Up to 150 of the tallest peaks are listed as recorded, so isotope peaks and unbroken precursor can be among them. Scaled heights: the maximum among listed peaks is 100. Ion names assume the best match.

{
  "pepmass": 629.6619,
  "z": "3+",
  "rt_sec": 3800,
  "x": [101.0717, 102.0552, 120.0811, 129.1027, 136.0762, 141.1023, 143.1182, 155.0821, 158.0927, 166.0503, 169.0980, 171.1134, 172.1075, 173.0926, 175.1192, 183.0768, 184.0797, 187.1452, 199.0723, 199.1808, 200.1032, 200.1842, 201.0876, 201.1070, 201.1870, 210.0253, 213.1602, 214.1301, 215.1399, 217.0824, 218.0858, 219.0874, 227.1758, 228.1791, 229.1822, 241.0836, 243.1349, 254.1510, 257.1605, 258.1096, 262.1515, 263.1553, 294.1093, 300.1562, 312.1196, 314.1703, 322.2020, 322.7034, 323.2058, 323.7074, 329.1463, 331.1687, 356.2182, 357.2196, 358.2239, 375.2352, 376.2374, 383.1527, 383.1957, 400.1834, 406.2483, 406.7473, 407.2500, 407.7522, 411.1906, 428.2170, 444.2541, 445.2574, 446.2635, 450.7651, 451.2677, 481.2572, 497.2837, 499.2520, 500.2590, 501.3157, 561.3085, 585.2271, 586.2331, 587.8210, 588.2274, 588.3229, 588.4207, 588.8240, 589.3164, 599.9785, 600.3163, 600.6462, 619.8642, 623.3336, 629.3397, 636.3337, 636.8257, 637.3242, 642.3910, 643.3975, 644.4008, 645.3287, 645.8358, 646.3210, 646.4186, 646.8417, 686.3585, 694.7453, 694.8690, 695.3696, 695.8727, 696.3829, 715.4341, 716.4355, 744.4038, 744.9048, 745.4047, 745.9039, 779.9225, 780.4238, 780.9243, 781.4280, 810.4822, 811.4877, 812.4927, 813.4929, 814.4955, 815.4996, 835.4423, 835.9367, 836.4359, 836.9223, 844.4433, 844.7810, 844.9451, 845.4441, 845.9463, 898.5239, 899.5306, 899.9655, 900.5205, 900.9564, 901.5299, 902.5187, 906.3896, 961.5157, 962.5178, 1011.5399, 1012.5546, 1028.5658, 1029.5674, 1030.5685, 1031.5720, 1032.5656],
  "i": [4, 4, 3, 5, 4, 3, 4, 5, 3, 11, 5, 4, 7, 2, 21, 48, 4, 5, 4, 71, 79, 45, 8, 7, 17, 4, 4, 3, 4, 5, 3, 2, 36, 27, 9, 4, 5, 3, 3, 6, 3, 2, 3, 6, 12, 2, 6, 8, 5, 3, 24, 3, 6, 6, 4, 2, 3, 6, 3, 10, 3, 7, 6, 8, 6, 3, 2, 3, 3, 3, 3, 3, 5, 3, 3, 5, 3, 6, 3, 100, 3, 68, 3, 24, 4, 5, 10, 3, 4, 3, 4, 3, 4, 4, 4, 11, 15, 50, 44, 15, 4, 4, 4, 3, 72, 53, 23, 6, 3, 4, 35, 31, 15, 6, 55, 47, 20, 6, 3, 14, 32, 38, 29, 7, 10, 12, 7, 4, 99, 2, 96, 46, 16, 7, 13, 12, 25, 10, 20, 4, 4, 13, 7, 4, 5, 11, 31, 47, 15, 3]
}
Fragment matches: y1 175.1192 | y4 501.3157 | y8 961.5157 | y8(2+) 481.2572 | y10(2+) 587.8210 | y11(2+) 645.3287 | y12(2+) 694.8690 | y13(2+) 744.4038 | y14(2+) 779.9225 | y15(2+) 844.4433 | b2 200.1032 | b3 329.1463 | b4 400.1834 | b5 499.2520 | y1-NH3 158.0927 | y2-NH3 257.1605 | y11-H2O(2+) 636.3337 | y11-NH3(2+) 636.8257 | y12-NH3(2+) 686.3585 | y15-H2O(2+) 835.4423 | y15-NH3(2+) 835.9367 | y16-NH3(2+) 899.9655 | b2-NH3 183.0768 | b3-NH3 312.1196 | b4-NH3 383.1527 | a2 172.1075 | int(AV-CO) 143.1182 | int(AV) 171.1134 | int(EA-CO) 173.0926 | int(SE-H2O) 199.0723 | int(EA) 201.0876 | int(LV) 213.1602 | int(GR) 214.1301 | int(SE) 217.0824 | int(QE) 258.1096 | int(EAV) 300.1562 | int(VVN[Deamidated]) 314.1703 | int(QEAV) 428.2170 | imm(Q) 101.0717 | imm(E) 102.0552 | imm(F) 120.0811 | b2-NH3 isotope 184.0797 | b2 isotope 201.1070 | y10(2+) isotope 588.3229 | y10(2+) 2nd isotope 588.8240 | y11-NH3(2+) isotope 637.3242 | y11(2+) isotope 645.8358 | y12(2+) isotope 695.3696 | y12(2+) 2nd isotope 695.8727 | y13(2+) isotope 744.9048 | y13(2+) 2nd isotope 745.4047 | y13(2+) 3rd isotope 745.9039 | y14(2+) isotope 780.4238 | y14(2+) 2nd isotope 780.9243 | y14(2+) 3rd isotope 781.4280 | y15-NH3(2+) isotope 836.4359 | y15(2+) isotope 844.9451 | y15(2+) 2nd isotope 845.4441 | y15(2+) 3rd isotope 845.9463 | y8 isotope 962.5178
Best match: AQEAVVN[Deamidated]GRPFSENLVR (prob. 99%)
Mods: deamidation on N7
Precursor error: -0.4 ppm
Intensity explained: 61%
From protein: F-ATPase gamma subunit (Mp_5g19870, A0AAF6BK76)
Location: 95-111
Taxon: Marchantia polymorpha
Observed mass: 1885.964 Da
Order not shown by the fragments: A1-Q2, G8-R9, P10-E13, N14-V16

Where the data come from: In terms of species, the sample is from Marchantia polymorpha. The study sets up miniTurbo-based proximity biotin labelling in the liverwort Marchantia polymorpha, using the plasma membrane SNARE proteins MpSYP12A and MpSYP13B as baits. Streptavidin pulldowns are compared with a Myc co-immunoprecipitation approach to identify candidate interactors of each SNARE. Digested with trypsin. Spectra were acquired by HCD fragmentation; the instrument was Q Exactive.